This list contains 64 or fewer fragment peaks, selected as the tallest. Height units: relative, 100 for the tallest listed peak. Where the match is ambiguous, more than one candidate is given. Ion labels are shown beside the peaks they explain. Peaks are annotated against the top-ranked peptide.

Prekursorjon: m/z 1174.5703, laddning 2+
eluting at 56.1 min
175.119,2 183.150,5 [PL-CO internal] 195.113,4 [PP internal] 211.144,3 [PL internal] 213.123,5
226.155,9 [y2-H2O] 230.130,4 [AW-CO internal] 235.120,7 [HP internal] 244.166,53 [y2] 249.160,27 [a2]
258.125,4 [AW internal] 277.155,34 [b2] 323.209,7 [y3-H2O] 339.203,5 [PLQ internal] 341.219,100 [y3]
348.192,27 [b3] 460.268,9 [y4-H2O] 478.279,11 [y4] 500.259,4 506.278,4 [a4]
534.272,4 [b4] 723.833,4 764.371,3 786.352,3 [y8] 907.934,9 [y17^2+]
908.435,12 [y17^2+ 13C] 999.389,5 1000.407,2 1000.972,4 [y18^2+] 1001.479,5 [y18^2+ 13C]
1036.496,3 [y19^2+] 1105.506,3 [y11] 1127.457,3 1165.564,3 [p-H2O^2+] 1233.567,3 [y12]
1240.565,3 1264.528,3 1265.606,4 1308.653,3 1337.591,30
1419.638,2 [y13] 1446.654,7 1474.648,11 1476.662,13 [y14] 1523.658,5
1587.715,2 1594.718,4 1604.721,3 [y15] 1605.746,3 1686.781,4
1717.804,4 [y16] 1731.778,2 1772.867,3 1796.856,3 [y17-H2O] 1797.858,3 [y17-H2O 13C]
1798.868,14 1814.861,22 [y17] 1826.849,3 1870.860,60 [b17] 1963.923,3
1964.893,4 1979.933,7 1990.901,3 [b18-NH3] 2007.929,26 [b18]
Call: YIAWPLQGWQATFGGGDHPPK with a sodium ion in place of a proton (+21.982 Da); the site is not settled (highly likely)
Protein match: Glutathione S-transferase class-mu 26 kDa isozyme (P08515)
Residues: 198-218
Measured neutral mass: 2347.126 Da

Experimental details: Material from Homo sapiens was analysed. Sample conditions: material: in vitro kinase reaction (recombinant GST-HIF1a); treatment: kinase: PLK1 T210D (active). Enzymatic digestion was performed using trypsin. Spectra were recorded on Q Exactive using HCD fragmentation.